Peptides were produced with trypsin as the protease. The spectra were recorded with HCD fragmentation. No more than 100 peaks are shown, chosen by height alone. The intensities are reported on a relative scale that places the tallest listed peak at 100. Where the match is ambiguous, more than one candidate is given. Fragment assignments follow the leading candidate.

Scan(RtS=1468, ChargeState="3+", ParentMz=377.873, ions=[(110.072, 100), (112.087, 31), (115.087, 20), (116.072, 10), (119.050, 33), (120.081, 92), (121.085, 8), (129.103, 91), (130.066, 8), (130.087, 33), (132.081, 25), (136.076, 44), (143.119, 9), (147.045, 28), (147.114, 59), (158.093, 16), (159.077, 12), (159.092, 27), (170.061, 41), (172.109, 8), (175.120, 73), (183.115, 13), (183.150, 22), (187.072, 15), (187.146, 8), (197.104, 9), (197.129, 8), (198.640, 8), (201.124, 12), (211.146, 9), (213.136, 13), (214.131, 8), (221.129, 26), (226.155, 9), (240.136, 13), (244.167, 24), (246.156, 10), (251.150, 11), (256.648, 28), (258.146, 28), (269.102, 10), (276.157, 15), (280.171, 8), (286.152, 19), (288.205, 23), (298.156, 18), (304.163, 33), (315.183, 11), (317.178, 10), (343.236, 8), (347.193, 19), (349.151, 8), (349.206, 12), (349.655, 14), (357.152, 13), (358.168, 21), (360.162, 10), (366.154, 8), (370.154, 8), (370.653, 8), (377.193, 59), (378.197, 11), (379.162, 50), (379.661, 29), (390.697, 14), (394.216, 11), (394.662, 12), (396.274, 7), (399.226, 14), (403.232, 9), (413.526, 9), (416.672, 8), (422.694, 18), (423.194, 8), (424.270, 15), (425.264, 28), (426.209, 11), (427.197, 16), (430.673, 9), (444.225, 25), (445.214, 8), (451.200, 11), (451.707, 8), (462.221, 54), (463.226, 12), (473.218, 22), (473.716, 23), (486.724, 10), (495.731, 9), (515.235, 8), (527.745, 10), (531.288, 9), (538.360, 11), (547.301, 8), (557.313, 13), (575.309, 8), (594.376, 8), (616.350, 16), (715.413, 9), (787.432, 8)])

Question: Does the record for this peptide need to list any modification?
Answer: The answer is no.

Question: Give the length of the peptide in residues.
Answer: 9 residues in total.

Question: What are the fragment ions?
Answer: 129.103 y1-H2O; 130.066 y2-NH3++; 130.087 y1-NH3; 147.114 y1; 158.093 b2++; 159.092 immonium W; 258.146 y2-H2O; 276.157 y2; 298.156 b2-NH3; 315.183 b2; 347.193 y3; 426.209 b3-H2O; 427.197 b3-NH3; 444.225 b3; 462.221 y4; 463.226 y4 iso1; 557.313 b4; 575.309 y5

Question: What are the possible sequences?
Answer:
#1 WKEIIDAEK | 99%

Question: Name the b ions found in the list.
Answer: b2, b3 and b4.

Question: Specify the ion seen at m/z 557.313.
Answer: Assignment for m/z 557.313: b4, i.e. the first 4 residues (WKEI), charge 1+.